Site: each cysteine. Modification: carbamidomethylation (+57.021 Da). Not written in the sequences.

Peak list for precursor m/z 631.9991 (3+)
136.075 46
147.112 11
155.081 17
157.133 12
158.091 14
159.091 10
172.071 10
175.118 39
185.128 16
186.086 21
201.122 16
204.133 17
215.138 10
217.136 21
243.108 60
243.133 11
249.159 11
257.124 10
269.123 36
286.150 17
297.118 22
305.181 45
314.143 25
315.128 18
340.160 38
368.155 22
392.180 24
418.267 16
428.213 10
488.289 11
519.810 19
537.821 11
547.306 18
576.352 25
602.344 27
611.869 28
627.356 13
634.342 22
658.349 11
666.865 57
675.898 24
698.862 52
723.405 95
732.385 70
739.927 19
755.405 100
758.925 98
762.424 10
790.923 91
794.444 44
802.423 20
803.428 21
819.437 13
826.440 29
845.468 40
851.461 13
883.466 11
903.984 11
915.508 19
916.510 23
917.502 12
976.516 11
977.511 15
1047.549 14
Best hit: AGNAALEEVIM[Oxidation]ALYTRR - 90%
Modified residues: oxidation on M11 | Formula: C81H136N24O26S | Calculated monoisotopic mass: 1892.9778 Da | Mass error: -1.2 ppm | Neutral mass: 1892.975 Da | Residues the ladder does not order: A1-G2, E8-R16
Assigned peaks:
y1	175.118
y10^2+	634.342
y11^2+	698.862
y12^2+	755.405
y13^2+	790.923
y14^2+	826.440
y15^2+	883.466
b3	243.108
b4	314.143
y1-NH3	158.091
y6-NH3	762.424
y10-CH4SO^2+	602.344
y11-CH4SO^2+	666.865
y12-CH4SO^2+	723.405
y13-CH4SO^2+	758.925
y14-CH4SO^2+	794.444
y15-CH4SO^2+	851.461
b4-NH3	297.118
b5-NH3	368.155
a4	286.150
int NAA	257.124
imm. Y	136.075

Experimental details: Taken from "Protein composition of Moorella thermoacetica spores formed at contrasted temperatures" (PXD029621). Biological source: Moorella thermoacetica ATCC 39073. Protein digestion was performed with trypsin. Acquisition: HCD on Exactive Plus.